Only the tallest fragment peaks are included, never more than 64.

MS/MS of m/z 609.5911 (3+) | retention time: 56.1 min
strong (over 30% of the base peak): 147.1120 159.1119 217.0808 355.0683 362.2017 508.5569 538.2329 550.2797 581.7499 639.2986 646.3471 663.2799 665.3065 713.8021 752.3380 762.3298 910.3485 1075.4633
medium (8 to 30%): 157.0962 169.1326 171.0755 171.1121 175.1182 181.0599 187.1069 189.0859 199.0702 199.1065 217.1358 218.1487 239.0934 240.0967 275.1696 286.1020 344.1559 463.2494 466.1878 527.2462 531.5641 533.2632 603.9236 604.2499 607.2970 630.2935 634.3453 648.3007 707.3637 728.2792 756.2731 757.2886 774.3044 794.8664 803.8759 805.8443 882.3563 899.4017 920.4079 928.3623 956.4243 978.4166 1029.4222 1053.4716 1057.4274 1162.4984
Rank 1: none found
Measured neutral mass: 1825.751 Da

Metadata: The specimen is from Rattus norvegicus. Peptides were produced with trypsin as the protease. The fragmentation method was HCD, and the measurements were made on Q Exactive.